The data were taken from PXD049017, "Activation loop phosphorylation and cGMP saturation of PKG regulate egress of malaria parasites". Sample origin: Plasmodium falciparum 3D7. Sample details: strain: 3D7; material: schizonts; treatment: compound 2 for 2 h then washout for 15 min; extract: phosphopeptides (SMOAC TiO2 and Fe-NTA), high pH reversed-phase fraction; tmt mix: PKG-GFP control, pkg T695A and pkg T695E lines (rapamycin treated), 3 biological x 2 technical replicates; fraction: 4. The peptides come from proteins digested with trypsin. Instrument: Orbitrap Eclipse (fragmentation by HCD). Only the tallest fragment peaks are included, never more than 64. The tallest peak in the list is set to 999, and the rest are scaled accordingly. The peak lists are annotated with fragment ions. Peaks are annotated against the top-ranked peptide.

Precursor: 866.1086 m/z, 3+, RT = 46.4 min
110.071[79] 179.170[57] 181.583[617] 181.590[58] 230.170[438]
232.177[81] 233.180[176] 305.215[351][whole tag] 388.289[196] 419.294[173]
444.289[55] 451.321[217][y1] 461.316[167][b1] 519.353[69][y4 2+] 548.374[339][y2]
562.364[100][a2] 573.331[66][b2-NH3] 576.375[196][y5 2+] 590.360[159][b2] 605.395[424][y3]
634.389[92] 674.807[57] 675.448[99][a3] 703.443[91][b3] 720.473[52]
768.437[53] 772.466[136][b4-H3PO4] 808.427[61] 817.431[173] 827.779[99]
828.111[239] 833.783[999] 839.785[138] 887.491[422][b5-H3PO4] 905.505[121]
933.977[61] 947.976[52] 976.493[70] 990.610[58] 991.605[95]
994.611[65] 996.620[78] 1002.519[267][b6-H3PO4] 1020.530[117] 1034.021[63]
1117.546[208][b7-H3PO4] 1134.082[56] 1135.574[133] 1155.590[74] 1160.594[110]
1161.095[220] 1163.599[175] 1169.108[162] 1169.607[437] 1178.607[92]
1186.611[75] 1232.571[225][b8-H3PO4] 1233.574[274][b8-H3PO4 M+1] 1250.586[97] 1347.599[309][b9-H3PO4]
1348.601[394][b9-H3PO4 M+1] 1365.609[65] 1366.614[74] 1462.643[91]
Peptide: (tmtpro)-REIS(ph)DDDDDNK(tmtpro)GPK(tmtpro) (99%)
PTMs: a TMTpro tag on the N-terminus, phosphorylation on S4, a TMTpro tag on K11 and a TMTpro tag on K14; Formula: C87[13C]21H178N23[15N]6O41P; Calculated monoisotopic mass: 2595.2999 Da; Precursor mass error: +1.6 ppm; Intensity explained: 41%; Bonds covered: 8 of 13; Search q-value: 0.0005; Protein: Uncharacterized protein (PF3D7_1419600, Q8ILQ4); Residues: 402-415; Precursor neutral mass: 2595.304 Da; Residues whose order the peaks leave open: S4-D9